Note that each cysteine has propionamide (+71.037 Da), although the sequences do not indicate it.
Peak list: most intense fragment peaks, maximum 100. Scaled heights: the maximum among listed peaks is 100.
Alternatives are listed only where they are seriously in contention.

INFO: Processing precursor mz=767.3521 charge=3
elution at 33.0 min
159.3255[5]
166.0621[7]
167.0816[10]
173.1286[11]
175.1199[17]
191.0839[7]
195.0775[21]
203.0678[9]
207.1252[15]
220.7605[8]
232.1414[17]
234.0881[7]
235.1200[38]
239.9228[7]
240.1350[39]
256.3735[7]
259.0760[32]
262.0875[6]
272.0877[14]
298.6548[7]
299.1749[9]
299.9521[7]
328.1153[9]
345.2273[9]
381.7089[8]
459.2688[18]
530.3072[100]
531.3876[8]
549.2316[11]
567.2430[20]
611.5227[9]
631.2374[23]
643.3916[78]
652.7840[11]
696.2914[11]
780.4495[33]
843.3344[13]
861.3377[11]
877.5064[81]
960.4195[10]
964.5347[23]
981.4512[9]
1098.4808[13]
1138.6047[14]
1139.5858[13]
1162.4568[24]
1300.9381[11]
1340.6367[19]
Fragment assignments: y1 = 175.1199 | b2-CH4SO = 195.0775 | internal SD = 203.0678 | internal PH-CO = 207.1252 | y2 = 232.1414 | internal PH = 235.1200 | b2 = 259.0760 | internal CS = 262.0875 | internal IAN = 299.1749 | y3 = 345.2273 | y4 = 459.2688 | y5 = 530.3072 | b5-CH4SO = 567.2430 | b5 = 631.2374 | y6 = 643.3916 | b6-CH4SO = 696.2914 | y7 = 780.4495 | b7 = 861.3377 | y8 = 877.5064 | y9 = 964.5347 | b10 = 1162.4568 | y12 = 1340.6367
Ranked matches:
- (pyro)-QM(ox)EKDETVSDCSPHIANIGR (prob. 99%)
PTMs: cyclisation to pyroglutamate on the N-terminus and oxidation on M2
Formula: C93H150N28O36S2
Monoisotopic mass: 2299.0209 Da
Precursor mass error: +5.9 ppm
Bond coverage: 14 of 19
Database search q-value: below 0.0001
Residues whose order the peaks leave open: Q1-M2, E3-D5, E6-T7, S9-D10

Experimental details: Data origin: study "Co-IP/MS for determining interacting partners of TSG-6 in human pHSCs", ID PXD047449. The biological material was derived from Homo sapiens. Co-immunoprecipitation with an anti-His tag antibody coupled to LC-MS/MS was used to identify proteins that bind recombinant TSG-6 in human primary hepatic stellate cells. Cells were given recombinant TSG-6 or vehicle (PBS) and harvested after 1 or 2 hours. Sample conditions: material: primary hepatic stellate cells; treatment: recombinant His-tagged TSG-6; time: 2 h; extract: anti-His tag co-immunoprecipitation. The protein sample was treated with trypsin for digestion. MS2 spectra: HCD, acquired on Orbitrap Fusion.